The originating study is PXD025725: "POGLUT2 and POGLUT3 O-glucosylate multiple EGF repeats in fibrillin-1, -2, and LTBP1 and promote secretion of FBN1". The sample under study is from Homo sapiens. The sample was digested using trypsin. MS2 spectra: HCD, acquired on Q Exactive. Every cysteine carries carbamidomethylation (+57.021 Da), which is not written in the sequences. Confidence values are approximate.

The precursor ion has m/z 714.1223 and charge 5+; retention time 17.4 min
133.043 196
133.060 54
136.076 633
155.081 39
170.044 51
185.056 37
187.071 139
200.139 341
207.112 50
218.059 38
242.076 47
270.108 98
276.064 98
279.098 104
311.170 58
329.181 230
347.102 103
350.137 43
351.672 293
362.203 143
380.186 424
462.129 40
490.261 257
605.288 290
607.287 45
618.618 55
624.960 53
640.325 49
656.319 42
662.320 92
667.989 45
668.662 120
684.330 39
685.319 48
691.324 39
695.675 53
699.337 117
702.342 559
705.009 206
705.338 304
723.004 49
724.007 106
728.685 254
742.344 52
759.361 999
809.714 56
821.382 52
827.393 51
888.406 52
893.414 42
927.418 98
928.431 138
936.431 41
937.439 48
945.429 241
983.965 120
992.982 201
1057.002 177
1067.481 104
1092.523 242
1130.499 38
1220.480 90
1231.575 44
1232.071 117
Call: AKEPVDCEAQKEHTFTIQAYDCGEGPDGANTK, high, 99%
Modified residues: only the fixed ones | Chemical formula: C149H228N42O56S2 | Theoretical neutral mass: 3565.5726 Da | Matched intensity: 84% | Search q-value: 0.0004 | Organism: Homo sapiens | Measured neutral mass: 3565.575 Da
Annotated peaks:
y8 759.361
immonium Y 136.076
y7 702.342
y8++ 380.186
b2 200.139
b18+++ iso1 705.338
y7++ 351.672
y6 605.288
y5 490.261
b19+++ 728.685
b19++ 1092.523
y10 945.429
b3 329.181
b18+++ 705.009
b17++ 992.982
immonium C(cam) 133.043
b18++ 1057.002
y3 362.203
GE internal 187.071
b17-H2O++ 983.965
b21++ iso1 1232.071
YD internal 279.098
CGE internal 347.102
GPD internal 270.108
DC internal 276.064
y10-H2O 927.418
b17+++ 662.320
y12 1220.480
b3-H2O 311.170
y9 888.406
b21+++ 821.382
y8-NH3 742.344
b6 640.325
y7-NH3 685.319
b21++ 1231.575
AYD internal 350.137
b16++ 936.431
DCGE internal 462.129
GP internal 155.081
y7-H2O 684.330
CG internal 218.059